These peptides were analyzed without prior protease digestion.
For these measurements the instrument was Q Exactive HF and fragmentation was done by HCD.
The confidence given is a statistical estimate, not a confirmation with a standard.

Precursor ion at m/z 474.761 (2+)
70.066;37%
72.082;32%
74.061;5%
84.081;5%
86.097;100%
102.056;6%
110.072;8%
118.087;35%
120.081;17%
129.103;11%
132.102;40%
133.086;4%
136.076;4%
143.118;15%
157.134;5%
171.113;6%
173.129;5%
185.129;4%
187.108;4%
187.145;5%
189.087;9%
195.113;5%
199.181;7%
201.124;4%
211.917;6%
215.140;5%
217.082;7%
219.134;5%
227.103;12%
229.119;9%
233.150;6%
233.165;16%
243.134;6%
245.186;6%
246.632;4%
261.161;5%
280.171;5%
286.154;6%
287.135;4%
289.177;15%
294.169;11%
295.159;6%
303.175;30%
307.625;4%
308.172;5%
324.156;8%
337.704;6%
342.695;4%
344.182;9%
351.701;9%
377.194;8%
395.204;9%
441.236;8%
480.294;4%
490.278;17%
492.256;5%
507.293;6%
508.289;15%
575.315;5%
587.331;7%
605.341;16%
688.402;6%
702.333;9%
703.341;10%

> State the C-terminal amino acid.
V (valine).

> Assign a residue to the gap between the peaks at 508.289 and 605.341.
Gap of 97.052 observed, consistent with residue mass 97.053 for proline (P).

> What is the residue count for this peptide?
It contains 9 residues.

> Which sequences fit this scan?
GLHSLPPEV
Probability correct: 99%

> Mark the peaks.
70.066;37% imm. P
72.082;32% imm. V
74.061;5% unassigned
84.081;5% unassigned
86.097;100% imm. L/I
102.056;6% imm. E
110.072;8% imm. H
118.087;35% y1
120.081;17% unassigned
129.103;11% unassigned
132.102;40% unassigned
133.086;4% unassigned
136.076;4% unassigned
143.118;15% a2
157.134;5% unassigned
171.113;6% b2
173.129;5% int(SL-CO)
185.129;4% unassigned
187.108;4% unassigned
187.145;5% unassigned
189.087;9% unassigned
195.113;5% int(PP)
199.181;7% unassigned
201.124;4% int(SL)
211.917;6% unassigned
215.140;5% unassigned
217.082;7% unassigned
219.134;5% unassigned
227.103;12% int(PE)
229.119;9% y2-H2O
233.150;6% unassigned
233.165;16% unassigned
243.134;6% unassigned
245.186;6% unassigned
246.632;4% unassigned
261.161;5% unassigned
280.171;5% unassigned
286.154;6% unassigned
287.135;4% unassigned
289.177;15% unassigned
294.169;11% b6-H2O^2
295.159;6% unassigned
303.175;30% b6^2
307.625;4% unassigned
308.172;5% b3
324.156;8% int(PPE)
337.704;6% unassigned
342.695;4% b7-H2O^2
344.182;9% y3
351.701;9% b7^2
377.194;8% b4-H2O
395.204;9% b4
441.236;8% y4
480.294;4% a5
490.278;17% b5-H2O
492.256;5% unassigned
507.293;6% unassigned
508.289;15% b5
575.315;5% unassigned
587.331;7% b6-H2O
605.341;16% b6
688.402;6% unassigned
702.333;9% unassigned
703.341;10% unassigned

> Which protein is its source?
Volume-regulated anion channel subunit LRRC8E (LRRC8E, Q6NSJ5), residues 687 to 695.

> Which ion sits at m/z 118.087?
The peak at m/z 118.087 comes from y1, that is, the last residue (V), charge 1+.

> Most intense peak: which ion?
The ion imm. L/I gives the peak at m/z 86.097; it corresponds to the immonium ion of leucine or isoleucine.